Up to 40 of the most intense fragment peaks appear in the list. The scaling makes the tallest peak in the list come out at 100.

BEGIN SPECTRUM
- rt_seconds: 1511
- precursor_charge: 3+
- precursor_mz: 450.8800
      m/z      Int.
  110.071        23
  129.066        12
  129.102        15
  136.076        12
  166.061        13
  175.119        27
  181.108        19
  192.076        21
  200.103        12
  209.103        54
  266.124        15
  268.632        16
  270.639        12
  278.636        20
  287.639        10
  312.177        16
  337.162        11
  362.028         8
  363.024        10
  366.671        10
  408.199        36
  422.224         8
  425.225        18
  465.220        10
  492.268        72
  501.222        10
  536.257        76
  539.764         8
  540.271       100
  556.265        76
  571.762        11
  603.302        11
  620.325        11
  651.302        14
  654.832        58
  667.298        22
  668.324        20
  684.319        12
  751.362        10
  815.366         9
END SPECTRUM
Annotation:
175.119 → y1
312.177 → y2
556.265 → y4
278.636 → y4 2+
684.319 → y5
815.366 → y6
571.762 → y10 2+
209.103 → b2
266.124 → b3
337.162 → b4
408.199 → b5
536.257 → b6
268.632 → b6 2+
667.298 → b7
492.268 → y4-CH4SO
620.325 → y5-CH4SO
751.362 → y6-CH4SO
539.764 → y10-CH4SO 2+
181.108 → a2
129.066 → GA internal
200.103 → AQ internal
110.071 → immonium H
Peptide candidates:
1. AHGAAQMQPM(ox)HR (70%)
2. AHGAAQM(ox)QPMHR (20%)
These differ only in where the modification sits.
Species: Homo sapiens

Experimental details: This sample is of Homo sapiens origin. Spectra were acquired by HCD fragmentation.